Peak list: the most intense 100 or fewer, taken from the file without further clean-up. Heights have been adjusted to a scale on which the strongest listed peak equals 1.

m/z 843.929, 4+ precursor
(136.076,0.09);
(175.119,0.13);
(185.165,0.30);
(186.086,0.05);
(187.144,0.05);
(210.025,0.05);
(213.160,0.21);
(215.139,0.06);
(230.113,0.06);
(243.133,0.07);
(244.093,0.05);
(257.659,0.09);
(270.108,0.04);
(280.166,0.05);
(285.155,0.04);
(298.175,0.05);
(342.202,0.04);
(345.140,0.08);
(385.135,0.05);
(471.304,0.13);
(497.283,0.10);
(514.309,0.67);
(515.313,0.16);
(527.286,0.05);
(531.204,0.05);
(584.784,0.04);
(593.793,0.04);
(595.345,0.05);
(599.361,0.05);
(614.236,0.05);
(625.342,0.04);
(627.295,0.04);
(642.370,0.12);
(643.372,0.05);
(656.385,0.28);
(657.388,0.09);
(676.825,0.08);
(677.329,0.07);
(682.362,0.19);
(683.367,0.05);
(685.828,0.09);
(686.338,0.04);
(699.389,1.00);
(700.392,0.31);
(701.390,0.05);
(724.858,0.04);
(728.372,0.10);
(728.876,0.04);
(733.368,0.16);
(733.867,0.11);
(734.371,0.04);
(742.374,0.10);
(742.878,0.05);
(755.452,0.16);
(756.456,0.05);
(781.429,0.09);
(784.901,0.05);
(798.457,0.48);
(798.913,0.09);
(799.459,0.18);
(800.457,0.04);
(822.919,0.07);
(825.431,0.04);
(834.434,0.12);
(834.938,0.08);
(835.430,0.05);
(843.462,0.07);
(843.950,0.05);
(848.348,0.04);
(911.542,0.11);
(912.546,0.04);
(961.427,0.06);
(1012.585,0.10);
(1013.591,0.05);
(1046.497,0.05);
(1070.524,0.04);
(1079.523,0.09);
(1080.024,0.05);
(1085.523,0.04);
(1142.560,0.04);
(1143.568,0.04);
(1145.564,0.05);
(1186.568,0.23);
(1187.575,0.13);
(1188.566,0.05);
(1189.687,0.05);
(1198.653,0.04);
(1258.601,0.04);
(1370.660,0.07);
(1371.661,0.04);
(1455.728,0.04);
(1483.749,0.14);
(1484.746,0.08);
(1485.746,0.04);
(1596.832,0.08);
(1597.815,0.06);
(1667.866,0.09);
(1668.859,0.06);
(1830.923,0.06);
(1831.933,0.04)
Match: VLENAEGDRTTPSIIAYTQDGETLVGQPAK(carb)R, 0.90
Calculated mass: 3371.6957 Da | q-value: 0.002 | Stretches of unproven order: V1-L2, N4-A5, E6-T10, P12-S13, T18-D20, G21-E22, P28-K30
Assigned peaks: 699.389 [y6], 514.309 [y4], 798.457 [y7], 700.392 [y6+i], 185.165 [a2], 1186.568 [b11], 213.160 [b2], 682.362 [y6-NH3], 799.459 [y7+i], 733.368 [b14-H2O^2], 515.313 [y4+i], 1483.749 [b14], 175.119 [y1], 1187.575 [b11+i], 642.370 [y5], 834.434 [b16^2], 733.867 [b14-H2O^2+i], 911.542 [y8], 497.283 [y4-NH3], 1012.585 [y9], 742.374 [b14^2], 257.659 [y4^2], 1079.523 [b20-NH3^2], 781.429 [y7-NH3], 1667.866 [b16], 798.913 [b15^2], 136.076 [imm. Y], 685.828 [b13^2], 676.825 [b13-H2O^2], 1596.832 [b15], 345.140 [int(TQD)], 1484.746 [b14+i], 834.938 [b16^2+i], 1370.660 [b13], 243.133 [int(LE)], 677.329 [b13-H2O^2+i], 1668.859 [b16+i], 215.139 [int(TL)], 1830.923 [b17], 230.113 [int(TQ)], 244.093 [int(EN)], 298.175 [int(PSI)], 742.878 [b14^2+i], 683.367 [y6-NH3+i], 527.286 [b5], 186.086 [int(NA)], 280.166 [int(PSI-H2O)], 1080.024 [b20-NH3^2+i], 643.372 [y5+i], 701.390 [y6+2i], 187.144 [int(TL-CO)], 1013.591 [y9+i], 912.546 [y8+i], 285.155 [int(VGQ)], 1085.523 [b10], 800.457 [y7+2i], 625.342 [y5-NH3], 593.793 [b11^2], 342.202 [b3], 1831.933 [b17+i], 1198.653 [y11], 1485.746 [b14+2i], 825.431 [b16-H2O^2], 584.784 [b11-H2O^2], 734.371 [b14-H2O^2+2i], 1371.661 [b13+i]

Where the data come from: Peptides were generated by digestion with trypsin. The measurements were made on Q Exactive Plus.